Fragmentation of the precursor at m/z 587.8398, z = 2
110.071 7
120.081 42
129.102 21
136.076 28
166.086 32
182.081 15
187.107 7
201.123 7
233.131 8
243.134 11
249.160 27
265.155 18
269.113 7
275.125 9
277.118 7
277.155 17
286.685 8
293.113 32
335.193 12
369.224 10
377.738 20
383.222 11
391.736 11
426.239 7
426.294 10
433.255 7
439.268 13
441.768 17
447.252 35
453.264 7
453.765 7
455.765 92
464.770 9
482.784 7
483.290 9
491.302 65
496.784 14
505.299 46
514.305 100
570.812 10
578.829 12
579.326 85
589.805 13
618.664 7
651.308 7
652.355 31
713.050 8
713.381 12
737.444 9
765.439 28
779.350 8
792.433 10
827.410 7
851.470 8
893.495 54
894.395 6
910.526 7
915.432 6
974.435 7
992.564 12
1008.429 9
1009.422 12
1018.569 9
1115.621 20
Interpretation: RIRENIQVF, very strong
Chemical formula: C52H87N17O14
Monoisotopic mass: 1173.6618 Da
Share of listed intensity explained: 47%
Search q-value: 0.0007
Protein match: Aldo-keto reductase family 1 member C4 (AKR1C4, P17516)
Measured neutral mass: 1173.665 Da
Stretches of unproven order: I2-R3, E4-N5
Peaks accounted for: 455.765 [b7^2]; 579.326 [p-17^2]; 893.495 [b7-17]; 505.299 [b8^2]; 120.081 [imm. F]; 447.252 [b7-17^2]; 166.086 [y1]; 652.355 [b5-17]; 765.439 [b6-17]; 265.155 [y2]; 496.784 [b8-17^2]; 335.193 [b5^2]; 578.829 [p-18^2]; 992.564 [b8-17]; 391.736 [b6^2]; 383.222 [b6-17^2]; 426.294 [b3]; 1018.569 [y8]; 910.526 [b7]

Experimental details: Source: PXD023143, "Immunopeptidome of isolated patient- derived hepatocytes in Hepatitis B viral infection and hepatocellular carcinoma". The sample was sourced from Homo sapiens. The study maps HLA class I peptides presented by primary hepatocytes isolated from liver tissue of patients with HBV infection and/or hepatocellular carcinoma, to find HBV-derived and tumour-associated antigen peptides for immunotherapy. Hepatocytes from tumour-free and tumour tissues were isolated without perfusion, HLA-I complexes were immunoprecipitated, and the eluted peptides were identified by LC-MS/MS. The peptides under study were measured in the absence of a protease digestion step. Acquisition details: instrument Orbitrap Fusion Lumos, fragmentation HCD.